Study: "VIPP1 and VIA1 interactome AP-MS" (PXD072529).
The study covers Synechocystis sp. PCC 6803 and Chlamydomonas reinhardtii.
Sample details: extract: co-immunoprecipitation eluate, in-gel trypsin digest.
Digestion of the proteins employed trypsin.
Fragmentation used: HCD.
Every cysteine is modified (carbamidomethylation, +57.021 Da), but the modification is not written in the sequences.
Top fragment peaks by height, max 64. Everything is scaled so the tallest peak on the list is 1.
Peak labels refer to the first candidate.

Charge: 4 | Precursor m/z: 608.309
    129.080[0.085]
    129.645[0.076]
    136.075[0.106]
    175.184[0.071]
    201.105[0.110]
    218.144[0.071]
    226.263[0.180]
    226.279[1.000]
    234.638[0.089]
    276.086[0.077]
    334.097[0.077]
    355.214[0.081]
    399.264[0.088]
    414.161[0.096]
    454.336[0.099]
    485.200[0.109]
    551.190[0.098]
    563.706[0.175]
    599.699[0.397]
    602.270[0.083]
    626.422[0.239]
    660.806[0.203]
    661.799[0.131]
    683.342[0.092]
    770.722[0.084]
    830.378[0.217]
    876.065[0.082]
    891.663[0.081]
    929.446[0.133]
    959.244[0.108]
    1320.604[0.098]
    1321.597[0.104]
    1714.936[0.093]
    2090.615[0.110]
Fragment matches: y6 at 683.342 | y7 at 830.378 | y8 at 929.446 | y11 at 1320.604 | y11^2 at 660.806 | y16^3 at 602.270 | b4 at 454.336 | b6 at 626.422 | PSND internal at 414.161 | PSNDA internal at 485.200 | immonium Y at 136.075 | y11 iso1 at 1321.597
Rank 1: KVIITAPSNDAPMYVM[Oxidation]GVNHEK - 0.90
Elemental formula: C106H172N28O33S2
Matched intensity: 32%